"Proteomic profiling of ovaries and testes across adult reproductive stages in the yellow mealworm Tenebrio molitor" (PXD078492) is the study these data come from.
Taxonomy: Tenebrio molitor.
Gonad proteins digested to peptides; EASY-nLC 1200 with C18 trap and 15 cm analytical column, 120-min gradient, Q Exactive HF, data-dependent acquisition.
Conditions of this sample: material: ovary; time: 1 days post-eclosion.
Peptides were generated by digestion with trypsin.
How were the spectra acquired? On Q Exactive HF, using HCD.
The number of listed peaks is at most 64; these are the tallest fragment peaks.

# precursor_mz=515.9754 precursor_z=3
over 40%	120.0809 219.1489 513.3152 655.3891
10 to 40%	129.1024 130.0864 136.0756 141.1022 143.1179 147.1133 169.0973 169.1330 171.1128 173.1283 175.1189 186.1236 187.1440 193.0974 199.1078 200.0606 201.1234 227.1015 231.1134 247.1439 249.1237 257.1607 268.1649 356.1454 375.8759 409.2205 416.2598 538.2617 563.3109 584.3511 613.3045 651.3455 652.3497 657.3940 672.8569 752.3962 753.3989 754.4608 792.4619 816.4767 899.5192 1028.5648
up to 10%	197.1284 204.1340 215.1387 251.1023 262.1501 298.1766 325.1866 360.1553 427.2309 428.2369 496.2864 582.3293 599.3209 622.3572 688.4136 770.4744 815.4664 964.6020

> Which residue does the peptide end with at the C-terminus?
Arginine, R.

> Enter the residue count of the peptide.
17 amino acid residues.

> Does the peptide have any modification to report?
No modification to report.

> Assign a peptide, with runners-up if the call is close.
VAGPVASPIVAAPAVAR
Conf.: 0.99

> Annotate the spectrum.
y1 = 175.12, y4 = 416.26, y5 = 513.32, y5^2 = 257.16, y6 = 584.35, y7 = 655.39, y8 = 754.46, y10 = 964.60, y15^2 = 688.41, b2 = 171.11, b4 = 325.19, b7 = 582.33, b9 = 792.46, y5-NH3 = 496.29, a2 = 143.12, internal PVA = 268.16, internal SPI = 298.18

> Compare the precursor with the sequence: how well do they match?
With a calculated m/z of 515.9752, the error comes to +0.3 ppm.

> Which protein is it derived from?
Uncharacterized protein (GEV33_006682, A0A8J6HK45), residues 171 to 187.

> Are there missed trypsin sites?
None present.

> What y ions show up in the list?
y1, y4, y5, y6, y7, y8, y10 and y15.